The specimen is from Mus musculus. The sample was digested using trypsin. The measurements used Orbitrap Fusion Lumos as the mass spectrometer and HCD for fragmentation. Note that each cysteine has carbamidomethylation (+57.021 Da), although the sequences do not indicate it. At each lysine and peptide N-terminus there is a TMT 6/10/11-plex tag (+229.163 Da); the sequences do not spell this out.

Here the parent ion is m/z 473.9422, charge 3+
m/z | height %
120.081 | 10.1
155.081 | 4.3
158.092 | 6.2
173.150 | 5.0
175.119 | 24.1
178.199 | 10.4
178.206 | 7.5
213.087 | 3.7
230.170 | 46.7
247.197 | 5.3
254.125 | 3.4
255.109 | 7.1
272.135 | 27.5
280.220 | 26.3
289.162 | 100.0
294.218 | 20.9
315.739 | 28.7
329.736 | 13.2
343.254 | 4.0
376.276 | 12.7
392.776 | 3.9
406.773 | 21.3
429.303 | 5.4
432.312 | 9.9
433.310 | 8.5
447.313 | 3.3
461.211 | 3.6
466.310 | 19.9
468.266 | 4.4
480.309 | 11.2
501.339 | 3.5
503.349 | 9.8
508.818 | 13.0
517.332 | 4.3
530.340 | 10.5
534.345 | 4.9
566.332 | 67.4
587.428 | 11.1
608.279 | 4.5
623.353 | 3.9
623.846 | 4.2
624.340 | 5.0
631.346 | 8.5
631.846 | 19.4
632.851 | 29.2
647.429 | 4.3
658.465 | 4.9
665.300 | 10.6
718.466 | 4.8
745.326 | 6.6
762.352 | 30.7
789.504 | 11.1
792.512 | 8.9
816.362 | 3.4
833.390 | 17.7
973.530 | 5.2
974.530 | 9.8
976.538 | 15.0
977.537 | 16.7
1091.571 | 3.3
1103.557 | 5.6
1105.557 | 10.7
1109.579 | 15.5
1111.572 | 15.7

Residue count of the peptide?
Number of residues: 9.

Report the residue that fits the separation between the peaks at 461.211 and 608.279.
The gap is 147.068, which matches phenylalanine (F), residue mass 147.068.

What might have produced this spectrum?
KAPGFGDNR
Match confidence: 0.99

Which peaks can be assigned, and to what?
120.081 [immonium F], 155.081 [int PG], 158.092 [y1-17], 175.119 [y1], 230.170 [cleaved tag], 272.135 [y2-17], 289.162 [y2], 294.218 [b1(2+)], 329.736 [b2(2+)], 406.773 [b4(2+)], 461.211 [y4], 468.266 [precursor-17(3+)], 480.309 [b5(2+)], 508.818 [b6(2+)], 566.332 [b7(2+)], 587.428 [b1], 608.279 [y5], 623.353 [b8(2+)], 658.465 [b2], 665.300 [y6], 745.326 [y7-17], 762.352 [y7], 816.362 [y8-17], 833.390 [y8]

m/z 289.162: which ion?
The ion y2 accounts for m/z 289.162: the last 2 residues (NR), charge 1+.